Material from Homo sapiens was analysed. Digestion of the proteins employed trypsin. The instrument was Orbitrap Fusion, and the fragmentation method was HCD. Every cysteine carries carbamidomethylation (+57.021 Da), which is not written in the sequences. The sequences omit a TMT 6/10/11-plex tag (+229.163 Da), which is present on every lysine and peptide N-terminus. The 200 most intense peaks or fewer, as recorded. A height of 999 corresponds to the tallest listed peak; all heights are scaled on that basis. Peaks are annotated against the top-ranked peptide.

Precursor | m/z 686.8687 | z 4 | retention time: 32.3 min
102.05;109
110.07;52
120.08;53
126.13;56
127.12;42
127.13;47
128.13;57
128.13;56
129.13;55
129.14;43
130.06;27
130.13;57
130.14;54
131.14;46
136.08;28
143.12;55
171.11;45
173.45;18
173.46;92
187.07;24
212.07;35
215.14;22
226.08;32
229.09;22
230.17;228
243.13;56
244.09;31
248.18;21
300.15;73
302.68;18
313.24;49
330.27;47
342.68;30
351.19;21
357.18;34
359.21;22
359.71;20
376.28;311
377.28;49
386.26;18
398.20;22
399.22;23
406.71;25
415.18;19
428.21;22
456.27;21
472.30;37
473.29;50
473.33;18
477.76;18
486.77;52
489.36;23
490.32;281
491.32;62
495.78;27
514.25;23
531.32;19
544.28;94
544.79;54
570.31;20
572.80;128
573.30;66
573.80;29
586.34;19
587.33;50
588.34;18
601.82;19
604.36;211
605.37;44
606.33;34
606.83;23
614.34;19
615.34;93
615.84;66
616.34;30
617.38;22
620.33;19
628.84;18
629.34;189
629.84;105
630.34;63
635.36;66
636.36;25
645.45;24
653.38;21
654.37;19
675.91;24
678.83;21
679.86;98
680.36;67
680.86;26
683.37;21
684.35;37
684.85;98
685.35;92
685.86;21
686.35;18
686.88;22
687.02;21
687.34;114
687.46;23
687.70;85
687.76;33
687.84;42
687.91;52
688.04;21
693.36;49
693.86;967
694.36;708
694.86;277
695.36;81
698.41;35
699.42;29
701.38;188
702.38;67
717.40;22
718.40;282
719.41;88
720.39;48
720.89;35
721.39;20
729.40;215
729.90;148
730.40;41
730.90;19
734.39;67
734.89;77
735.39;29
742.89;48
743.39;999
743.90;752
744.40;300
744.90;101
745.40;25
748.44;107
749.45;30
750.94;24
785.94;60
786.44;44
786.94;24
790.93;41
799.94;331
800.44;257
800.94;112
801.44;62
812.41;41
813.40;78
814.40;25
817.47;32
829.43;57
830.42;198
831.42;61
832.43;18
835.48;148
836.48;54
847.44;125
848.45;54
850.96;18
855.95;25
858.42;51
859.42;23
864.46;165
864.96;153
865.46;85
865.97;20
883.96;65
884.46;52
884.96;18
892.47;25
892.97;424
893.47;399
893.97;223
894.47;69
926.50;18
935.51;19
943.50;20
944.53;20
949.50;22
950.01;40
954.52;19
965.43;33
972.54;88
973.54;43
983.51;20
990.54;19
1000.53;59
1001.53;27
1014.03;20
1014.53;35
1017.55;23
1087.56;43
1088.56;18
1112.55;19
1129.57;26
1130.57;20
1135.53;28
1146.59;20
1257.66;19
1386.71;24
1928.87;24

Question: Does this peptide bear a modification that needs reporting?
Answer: Yes, deamidation on N7.

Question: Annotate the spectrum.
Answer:
ion	m/z
y1	376.28
y2	490.32
y3	604.36
y3++	302.68
y4	718.40
y4++	359.71
y5	847.44
y7	1017.55
y8	1146.59
b1	359.21
b2	472.30
b3	635.36
b4	748.44
b5	835.48
b6	972.54
b6++	486.77
b7	1087.56
b7++	544.28
b8++	572.80
b9	1257.66
b9++	629.34
b10	1386.71
b10++	693.86
b11++	743.39
b12++	799.94
b13++	864.46
b14++	892.97
b15++	949.50
b16++	1014.03
y2-NH3	473.29
y3-NH3	587.33
y4-NH3	701.38
y4-NH3++	351.19
y5-H2O	829.43
y5-NH3	830.42
y6-NH3	943.50
y7-NH3	1000.53
y8-NH3	1129.57
b5-H2O	817.47
b6-H2O	954.52
b6-H2O++	477.76
b9-H2O++	620.33
b10-H2O++	684.85
b11-H2O++	734.39
b12-H2O++	790.93
b14-H2O++	883.96
internal GI-CO	143.12
internal GI	171.11
internal EG	187.07
internal IE-CO	215.14
internal EN-H2O	226.08
internal NN	229.09
internal IE	243.13
internal EN	244.09
internal GIE	300.15
internal LEN	357.18
internal GIEV	399.22
internal N(+0.98)GIE	415.18
imm(E)	102.05
imm(H)	110.07
imm(Y)	136.08
tag ion	230.17
reporter	126.13
reporter	127.12
reporter	127.13
reporter	128.13
reporter	128.13
reporter	129.13
reporter	129.14
reporter	130.13
reporter	130.14
reporter	131.14
y1 13C	377.28
y2 13C	491.32
b7++ 13C	544.79
b8++ 13C	573.30
b8++ 13C2	573.80
y3-NH3 13C	588.34
y3 13C	605.37
b9++ 13C	629.84
b9++ 13C2	630.34
b3 13C	636.36
b10-H2O++ 13C	685.35
b10-H2O++ 13C2	685.86
b10-H2O++ 13C3	686.35
b10++ 13C	694.36
b10++ 13C2	694.86
b10++ 13C3	695.36
y4-NH3 13C	702.38
y4 13C	719.41
b11-H2O++ 13C	734.89
b11-H2O++ 13C2	735.39
b11++ 13C	743.90
b11++ 13C2	744.40
b11++ 13C3	744.90
b4 13C	749.45
b12++ 13C	800.44
b12++ 13C2	800.94
b12++ 13C3	801.44
y5-NH3 13C	831.42
y5-NH3 13C2	832.43
b5 13C	836.48
y5 13C	848.45
b13++ 13C	864.96
b13++ 13C2	865.46
b14-H2O++ 13C	884.46
b14-H2O++ 13C2	884.96
b14++ 13C	893.47
b14++ 13C2	893.97
b14++ 13C3	894.47
b15++ 13C	950.01
b6 13C	973.54
y7-NH3 13C	1001.53
b16++ 13C	1014.53
b7 13C	1088.56
y8-NH3 13C	1130.57

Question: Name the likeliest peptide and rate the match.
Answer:
1. ELYLSHN(+0.98)GIEVIEGLENNNK, 99%

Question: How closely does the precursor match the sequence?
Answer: Calculated m/z 686.8681 implies an error of +0.8 ppm.

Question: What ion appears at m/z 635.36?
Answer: mz=635.36; ion=b3; description=the first 3 residues (ELY), charge 1+